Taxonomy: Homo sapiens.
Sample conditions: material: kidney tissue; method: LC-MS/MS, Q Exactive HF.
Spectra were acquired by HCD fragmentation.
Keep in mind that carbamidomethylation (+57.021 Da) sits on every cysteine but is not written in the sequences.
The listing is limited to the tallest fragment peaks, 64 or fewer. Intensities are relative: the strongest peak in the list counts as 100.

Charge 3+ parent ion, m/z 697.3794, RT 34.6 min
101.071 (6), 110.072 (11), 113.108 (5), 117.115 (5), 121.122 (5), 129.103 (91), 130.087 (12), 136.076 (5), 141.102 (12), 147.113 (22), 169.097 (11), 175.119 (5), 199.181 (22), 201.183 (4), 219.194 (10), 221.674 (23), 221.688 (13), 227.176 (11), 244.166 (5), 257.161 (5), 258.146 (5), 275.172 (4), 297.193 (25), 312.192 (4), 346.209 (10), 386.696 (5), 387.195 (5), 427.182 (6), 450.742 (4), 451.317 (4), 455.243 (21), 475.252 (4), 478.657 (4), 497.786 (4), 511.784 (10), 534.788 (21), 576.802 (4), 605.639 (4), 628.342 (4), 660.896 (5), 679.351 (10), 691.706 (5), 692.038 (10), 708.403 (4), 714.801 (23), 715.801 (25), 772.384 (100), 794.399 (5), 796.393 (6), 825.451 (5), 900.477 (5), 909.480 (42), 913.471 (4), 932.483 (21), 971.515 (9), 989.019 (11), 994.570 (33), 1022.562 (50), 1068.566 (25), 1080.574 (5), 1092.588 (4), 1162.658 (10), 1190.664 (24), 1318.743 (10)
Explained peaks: 147.113 y1; 275.172 y2; 346.209 y3; 475.252 y4; 772.384 y7; 386.696 y7++; 900.477 y8; 450.742 y8++; 971.515 y9; 1068.566 y10; 534.788 y10++; 932.483 y17++; 989.019 y18++; 227.176 b2; 909.480 b8; 455.243 b8++; 1022.562 b9; 511.784 b9++; 1190.664 b11; 1318.743 b12; 708.403 b13++; 129.103 y1-H2O; 130.087 y1-NH3; 257.161 y2-H2O; 258.146 y2-NH3; 199.181 a2; 994.570 a9; 1162.658 a11; 691.706 precursor-NH3+++; 141.102 PA-CO internal; 169.097 PA internal; 297.193 PAK internal; 427.182 PAEE internal; 101.071 immonium Q; 387.195 y7++ 13C; 692.038 precursor-NH3+++ 13C
Candidate sequences:
* ILEDRPANLPAKPAEEAQK, 99%
Mods: none
Molecular formula: C91H152N26O30
Monoisotopic mass: 2089.1168 Da
Precursor mass error: -0.2 ppm
Matched intensity: 76%
Cleavages seen: 12 of 18
Protein match: TBC1 domain family member 14 (TBC1D14, Q9P2M4)
Protein's organism: Homo sapiens